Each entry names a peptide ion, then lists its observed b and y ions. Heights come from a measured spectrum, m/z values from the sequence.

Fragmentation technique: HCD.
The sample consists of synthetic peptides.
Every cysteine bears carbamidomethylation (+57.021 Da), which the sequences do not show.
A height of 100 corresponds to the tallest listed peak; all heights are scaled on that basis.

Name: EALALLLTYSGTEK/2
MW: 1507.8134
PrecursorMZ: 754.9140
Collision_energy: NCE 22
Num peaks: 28
147.1128 3 y1
201.0870 18 b2
276.1554 3 y2
314.1711 27 b3
377.2031 6 y3
385.2082 41 b4
434.2245 20 y4
498.2922 51 b5
506.2715 1 y9++
521.2566 22 y5
562.8135 3 y10++
598.3321 2 y11++
611.3763 56 b6
654.8741 8 y12++
684.3199 46 y6
690.3926 1 y13++
724.4603 26 b7
785.3676 89 y7
825.5081 12 b8
898.4517 100 y8
988.5714 2 b9
1011.5357 83 y9
1075.6034 4 b10
1124.6198 43 y10
1132.6249 1 b11
1195.6569 26 y11
1233.6725 1 b12
1308.7410 5 y12

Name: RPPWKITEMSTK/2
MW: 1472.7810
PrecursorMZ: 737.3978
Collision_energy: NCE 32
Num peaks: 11
147.1128 100 y1
248.1605 43 y2
254.1611 14 b2
335.1925 51 y3
466.2330 45 y4
665.3882 16 b5
778.4722 25 b6
1008.5625 44 b8
1139.6030 28 b9
1226.6350 18 b10
1317.6871 15 y11

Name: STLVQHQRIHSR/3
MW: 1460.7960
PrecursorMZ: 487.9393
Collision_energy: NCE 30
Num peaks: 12
175.1190 4 y1
189.0870 14 b2
302.1711 4 b3
334.7012 2 y5++
398.7305 8 y6++
467.2599 21 y7++
512.2939 1 y4
529.2980 1 b5
531.2892 57 y8++
580.8234 91 y9++
637.3654 100 y10++
687.8893 9 y11++

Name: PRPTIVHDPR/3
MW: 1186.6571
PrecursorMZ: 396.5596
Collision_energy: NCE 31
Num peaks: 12
175.1190 36 y1
226.6344 1 b4++
254.1611 12 b2
262.6324 5 y4++
272.1717 100 y2
401.2401 1 b7++
452.2616 16 b4
458.7536 8 b8++
524.2576 6 y4
565.3456 26 b5
623.3260 2 y5
664.4141 22 b6

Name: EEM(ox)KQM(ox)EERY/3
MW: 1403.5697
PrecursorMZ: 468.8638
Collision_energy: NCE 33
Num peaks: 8
338.1823 34 y2
436.1844 60 y6++
467.2249 91 y3
500.2318 61 y7++
573.7495 27 y8++
596.2675 100 y4
743.3029 50 y5
871.3615 22 y6

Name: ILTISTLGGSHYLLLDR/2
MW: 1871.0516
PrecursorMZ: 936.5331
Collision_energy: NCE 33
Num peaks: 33
175.1190 31 y1
227.1754 37 b2
290.1459 11 y2
328.2231 50 b3
403.2299 19 y3
441.3072 6 b4
516.3140 17 y4
528.3392 5 b5
565.8013 4 y10++
622.3377 6 b12++
622.3433 6 y11++
629.3868 18 b6
629.3981 18 y5
672.8671 6 y12++
716.3832 23 y13++
772.9252 14 y14++
792.4614 13 y6
823.4490 26 y15++
879.9911 4 y16++
929.5203 14 y7
1016.5524 11 y8
1073.5739 27 y9
1130.5953 100 y10
1243.6681 39 b12
1243.6793 39 y11
1344.7271 30 y12
1356.7522 4 b13
1431.7590 51 y13
1469.8362 3 b14
1544.8431 9 y14
1582.9203 2 b15
1645.8907 8 y15
1697.9473 2 b16

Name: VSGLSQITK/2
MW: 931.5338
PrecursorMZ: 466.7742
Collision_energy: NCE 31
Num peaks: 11
147.1128 22 y1
187.1077 38 b2
244.1292 7 b3
248.1605 9 y2
361.2445 7 y3
417.2400 3 y8++
489.3031 3 y4
576.3351 34 y5
689.4192 11 y6
746.4407 81 y7
833.4727 100 y8

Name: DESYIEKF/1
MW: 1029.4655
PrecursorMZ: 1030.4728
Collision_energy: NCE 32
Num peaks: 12
166.0863 1 y1
245.0768 63 b2
294.1812 53 y2
332.1089 100 b3
423.2238 20 y3
495.1722 35 b4
536.3079 13 y4
608.2562 13 b5
699.3712 5 y5
737.2988 3 b6
786.4033 5 y6
915.4458 2 y7

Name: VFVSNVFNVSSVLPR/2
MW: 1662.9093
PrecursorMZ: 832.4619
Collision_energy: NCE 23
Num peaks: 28
175.1190 2 y1
247.1441 35 b2
272.1717 58 y2
346.2125 16 b3
385.2558 55 y3
433.2445 5 b4
484.3242 7 y4
547.2875 17 b5
559.3218 2 y10++
571.3562 18 y5
646.3559 34 b6
658.3882 48 y6
659.8593 3 y12++
709.3936 12 y13++
757.4567 16 y7
782.9277 2 y14++
793.4243 7 b7
871.4996 26 y8
907.4672 9 b8
1006.5356 20 b9
1018.5680 100 y9
1093.5676 6 b10
1117.6365 16 y10
1231.6793 14 y11
1279.6681 9 b12
1318.7114 22 y12
1392.7522 10 b13
1417.7798 8 y13

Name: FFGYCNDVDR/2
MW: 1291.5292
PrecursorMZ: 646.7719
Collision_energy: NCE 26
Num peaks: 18
175.1190 5 y1
290.1459 4 y2
295.1441 23 b2
352.1656 15 b3
389.2143 4 y3
389.6610 4 y6++
471.1927 5 y7++
499.7035 5 y8++
504.2412 3 y4
515.2289 1 b4
573.2377 25 y9++
618.2842 12 y5
675.2595 1 b5
778.3148 34 y6
904.3294 1 b7
941.3782 13 y7
998.3996 100 y8
1145.4680 6 y9

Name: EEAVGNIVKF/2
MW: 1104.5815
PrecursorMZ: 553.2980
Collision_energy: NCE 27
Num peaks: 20
166.0863 14 y1
259.0925 22 b2
294.1812 53 y2
330.1296 17 b3
339.2027 2 y6++
388.7369 5 y7++
393.2496 16 y3
424.2554 3 y8++
429.1980 3 b4
486.2195 1 b5
488.7767 1 y9++
506.3337 7 y4
600.2624 2 b6
620.3766 7 y5
677.3981 100 y6
713.3464 5 b7
776.4665 26 y7
812.4149 3 b8
847.5036 40 y8
976.5462 2 y9

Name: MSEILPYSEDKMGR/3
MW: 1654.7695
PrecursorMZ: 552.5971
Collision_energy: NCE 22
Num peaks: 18
175.1190 4 y1
219.0798 21 b2
232.1404 1 y2
303.6550 2 y5++
348.1224 13 b3
363.1809 1 y3
461.2065 9 b4
491.2759 3 y4
493.2240 2 y8++
541.7504 100 y9++
574.2905 7 b5
598.2924 67 y10++
606.3028 7 y5
654.8345 38 y11++
671.3433 1 b6
719.3558 64 y12++
762.8718 94 y13++
1082.4935 11 y9

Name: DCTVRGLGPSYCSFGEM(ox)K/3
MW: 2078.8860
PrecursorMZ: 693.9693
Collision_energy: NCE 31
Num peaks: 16
147.1128 49 y1
212.0990 23 y3++
276.0649 35 b2
294.1482 40 y2
437.6753 21 y7++
480.2122 62 y4
632.2820 19 b5
689.3035 24 b6
714.3127 86 y6
802.3876 72 b7
859.4091 100 b8
874.3433 85 y7
902.9214 65 y16++
1037.4067 30 y8
1043.4939 74 b10
1206.5571 44 b11